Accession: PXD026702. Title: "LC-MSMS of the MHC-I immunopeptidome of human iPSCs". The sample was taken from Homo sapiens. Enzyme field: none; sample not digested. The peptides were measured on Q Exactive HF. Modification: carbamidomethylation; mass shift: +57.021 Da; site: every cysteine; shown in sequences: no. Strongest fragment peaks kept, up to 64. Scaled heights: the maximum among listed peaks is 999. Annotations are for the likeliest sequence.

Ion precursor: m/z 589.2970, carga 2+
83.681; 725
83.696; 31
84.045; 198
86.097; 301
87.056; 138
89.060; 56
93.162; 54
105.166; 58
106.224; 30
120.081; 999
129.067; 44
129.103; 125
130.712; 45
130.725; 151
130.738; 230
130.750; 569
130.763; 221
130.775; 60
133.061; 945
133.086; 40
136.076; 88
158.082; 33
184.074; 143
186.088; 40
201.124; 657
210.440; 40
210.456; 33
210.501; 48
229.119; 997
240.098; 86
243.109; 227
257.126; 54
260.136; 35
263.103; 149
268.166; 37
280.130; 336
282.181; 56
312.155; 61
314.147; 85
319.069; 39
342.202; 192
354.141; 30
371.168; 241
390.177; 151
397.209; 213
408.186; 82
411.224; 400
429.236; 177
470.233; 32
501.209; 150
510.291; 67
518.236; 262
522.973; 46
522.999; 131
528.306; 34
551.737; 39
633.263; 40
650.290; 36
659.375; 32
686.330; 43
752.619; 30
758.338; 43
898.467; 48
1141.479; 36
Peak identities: [(133.061, "y1"), (280.130, "y2"), (408.186, "y3"), (650.290, "y6"), (229.119, "b2"), (342.202, "b3"), (429.236, "b4"), (528.306, "b5"), (898.467, "b9"), (263.103, "y2-NH3"), (390.177, "y3-H2O"), (518.236, "y4-H2O"), (633.263, "y6-NH3"), (411.224, "b4-H2O"), (510.291, "b5-H2O"), (201.124, "a2"), (186.088, "int(GQ)"), (243.109, "int(GGQ)"), (257.126, "int(QQ)"), (314.147, "int(GQQ)"), (371.168, "int(GGQQ)"), (84.045, "E-H2O immonium"), (86.097, "L/I immonium"), (87.056, "N immonium"), (120.081, "F immonium")]
ID: VELSVGGQQFN [99%]
Mods: none | Elemental formula: C51H80N14O18 | Mass error: +1.7 ppm | Explained intensity: 63% | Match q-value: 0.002 | Protein match: Double-stranded RNA-binding protein Staufen homolog 1 (STAU1, O95793) | Residues: 129-139 | Protein's organism: Homo sapiens | Precursor neutral mass: 1176.579 Da